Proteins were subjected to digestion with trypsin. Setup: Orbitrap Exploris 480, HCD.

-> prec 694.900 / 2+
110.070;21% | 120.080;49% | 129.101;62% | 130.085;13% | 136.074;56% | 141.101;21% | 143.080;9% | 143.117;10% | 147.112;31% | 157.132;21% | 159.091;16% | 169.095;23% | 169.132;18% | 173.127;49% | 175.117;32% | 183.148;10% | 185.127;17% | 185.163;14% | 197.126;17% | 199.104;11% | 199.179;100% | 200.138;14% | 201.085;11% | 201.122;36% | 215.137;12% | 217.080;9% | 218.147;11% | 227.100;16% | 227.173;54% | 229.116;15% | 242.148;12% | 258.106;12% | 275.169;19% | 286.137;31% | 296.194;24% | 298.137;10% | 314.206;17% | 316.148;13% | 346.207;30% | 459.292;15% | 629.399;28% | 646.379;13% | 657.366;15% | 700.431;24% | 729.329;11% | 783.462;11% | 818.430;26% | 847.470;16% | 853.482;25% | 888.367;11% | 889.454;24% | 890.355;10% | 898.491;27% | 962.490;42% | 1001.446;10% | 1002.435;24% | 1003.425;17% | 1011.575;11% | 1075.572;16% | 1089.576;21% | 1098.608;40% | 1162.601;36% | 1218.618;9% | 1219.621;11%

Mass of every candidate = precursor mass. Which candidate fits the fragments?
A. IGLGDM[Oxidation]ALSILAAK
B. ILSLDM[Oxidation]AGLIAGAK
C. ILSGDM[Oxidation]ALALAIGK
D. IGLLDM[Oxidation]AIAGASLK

B, ILSLDM[Oxidation]AGLIAGAK. How many b and y ions match? 2 for A, 13 for B, 5 for C and 1 for D.

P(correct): 90%
Fragment annotation:
129.101,y1-18
130.085,y1-17
147.112,y1
199.179,a2
200.138,y2-18
201.122,y2-17
218.147,y2
227.173,b2
242.148,internal AGL
275.169,y3
296.194,b3-18
298.137,internal SLD-18
314.206,b3
316.148,internal SLD
346.207,y4
459.292,y5
629.399,y7
700.431,y8
783.462,y9-64
847.470,y9
898.491,y10-64
962.490,y10
1011.575,y11-64
1075.572,y11
1098.608,y12-64
1162.601,y12